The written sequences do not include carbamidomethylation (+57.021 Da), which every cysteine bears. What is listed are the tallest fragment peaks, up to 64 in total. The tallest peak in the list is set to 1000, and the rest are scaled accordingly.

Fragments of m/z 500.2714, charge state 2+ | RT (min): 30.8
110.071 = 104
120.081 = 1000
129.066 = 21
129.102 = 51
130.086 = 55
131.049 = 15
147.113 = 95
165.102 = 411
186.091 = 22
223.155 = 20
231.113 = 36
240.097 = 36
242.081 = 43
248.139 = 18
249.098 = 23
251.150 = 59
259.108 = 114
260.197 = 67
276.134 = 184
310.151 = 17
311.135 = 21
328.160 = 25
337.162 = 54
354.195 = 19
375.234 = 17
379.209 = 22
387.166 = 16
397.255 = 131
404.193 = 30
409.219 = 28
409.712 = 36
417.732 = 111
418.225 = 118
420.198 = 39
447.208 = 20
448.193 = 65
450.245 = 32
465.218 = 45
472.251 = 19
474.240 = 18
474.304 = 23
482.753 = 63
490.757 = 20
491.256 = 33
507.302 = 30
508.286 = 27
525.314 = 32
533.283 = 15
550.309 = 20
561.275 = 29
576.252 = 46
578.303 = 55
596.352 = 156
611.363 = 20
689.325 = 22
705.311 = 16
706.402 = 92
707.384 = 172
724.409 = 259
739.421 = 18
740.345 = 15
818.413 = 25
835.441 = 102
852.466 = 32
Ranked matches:
1) FQQAQHLK	0.99
Mods: none
Share of listed intensity explained: 67%
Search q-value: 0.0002
Residues the ladder does not order: none
Marked peaks:
| m/z | ion |
|---|---|
| 147.113 | y1+ |
| 260.197 | y2+ |
| 397.255 | y3+ |
| 525.314 | y4+ |
| 596.352 | y5+ |
| 724.409 | y6+ |
| 852.466 | y7+ |
| 276.134 | b2+ |
| 404.193 | b3+ |
| 740.345 | b6+ |
| 129.102 | y1-H2O+ |
| 130.086 | y1-NH3+ |
| 507.302 | y4-H2O+ |
| 508.286 | y4-NH3+ |
| 707.384 | y6-NH3+ |
| 354.195 | y6-NH3++ |
| 835.441 | y7-NH3+ |
| 418.225 | y7-NH3++ |
| 259.108 | b2-NH3+ |
| 387.166 | b3-NH3+ |
| 248.139 | a2+ |
| 223.155 | int HL-CO |
| 251.150 | int HL |
| 328.160 | int QQA |
| 337.162 | int AQH |
| 379.209 | int QHL |
| 450.245 | int AQHL |
| 465.218 | int QAQH |
| 110.071 | immonium H |
| 120.081 | immonium F |

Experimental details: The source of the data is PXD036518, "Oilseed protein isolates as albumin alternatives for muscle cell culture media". Experimental condition: organism: Brassica napus; material: rapeseed protein isolate; extract: alkaline extraction, acid precipitation, soluble at pH 7.2, ultrafiltration 3 kDa. Protease: trypsin. Fragmentation by HCD; spectra measured on Orbitrap Exploris 480.